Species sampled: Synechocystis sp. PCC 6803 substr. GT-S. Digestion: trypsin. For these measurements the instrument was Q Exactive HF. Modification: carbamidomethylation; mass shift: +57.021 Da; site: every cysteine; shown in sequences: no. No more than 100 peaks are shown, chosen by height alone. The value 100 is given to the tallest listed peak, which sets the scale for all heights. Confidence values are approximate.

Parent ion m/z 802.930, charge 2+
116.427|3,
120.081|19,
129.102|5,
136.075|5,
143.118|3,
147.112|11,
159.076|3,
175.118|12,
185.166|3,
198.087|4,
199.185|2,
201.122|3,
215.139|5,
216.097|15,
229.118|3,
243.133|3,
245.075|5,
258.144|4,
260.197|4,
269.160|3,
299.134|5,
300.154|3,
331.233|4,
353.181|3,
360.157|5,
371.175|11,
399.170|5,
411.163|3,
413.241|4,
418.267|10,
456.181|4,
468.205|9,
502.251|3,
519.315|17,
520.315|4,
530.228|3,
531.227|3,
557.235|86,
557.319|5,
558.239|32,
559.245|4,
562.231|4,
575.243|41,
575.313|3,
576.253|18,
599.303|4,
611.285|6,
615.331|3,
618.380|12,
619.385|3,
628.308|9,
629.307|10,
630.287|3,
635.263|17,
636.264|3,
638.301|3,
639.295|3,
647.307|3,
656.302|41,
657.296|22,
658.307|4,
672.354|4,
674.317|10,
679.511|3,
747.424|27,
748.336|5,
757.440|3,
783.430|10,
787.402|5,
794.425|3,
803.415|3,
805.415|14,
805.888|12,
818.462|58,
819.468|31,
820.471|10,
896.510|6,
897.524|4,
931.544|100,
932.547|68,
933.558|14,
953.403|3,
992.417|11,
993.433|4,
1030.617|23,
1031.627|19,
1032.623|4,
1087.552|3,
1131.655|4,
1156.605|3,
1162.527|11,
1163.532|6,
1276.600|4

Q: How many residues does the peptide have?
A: Its length is 15 residues.

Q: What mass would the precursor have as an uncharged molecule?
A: M = (m/z − 1.00728) × 2 = 1603.845 Da.

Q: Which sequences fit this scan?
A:
1. [Gln->pyro-Glu]-QFTNTVLAEVTSALK (99%)

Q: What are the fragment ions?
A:
immonium F 120.081
y1-H2O 129.102
y1 147.112
int. SA 159.076
int. TN-H2O 198.087
int. TV 201.122
int. TN 216.097
int. EV 229.118
y2 260.197
int. AEV 300.154
y3 331.233
b3 360.157
int. VLAE 413.241
y4 418.267
b4-H2O 456.181
y5 519.315
y5 M+1 520.315
b5-H2O 557.235
y11-H2O(2+) 557.319
b5-H2O M+1 558.239
b5-H2O M+2 559.245
b5 575.243
y6 618.380
y6 M+1 619.385
b6-H2O 656.302
b6-NH3 657.296
b6 674.317
y7 747.424
b7 787.402
prec-NH3(2+) 794.425
y8 818.462
y8 M+1 819.468
y8 M+2 820.471
y9 931.544
y9 M+1 932.547
y9 M+2 933.558
y10 1030.617
y10 M+1 1031.627
y10 M+2 1032.623
y11 1131.655

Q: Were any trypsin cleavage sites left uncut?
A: There are none.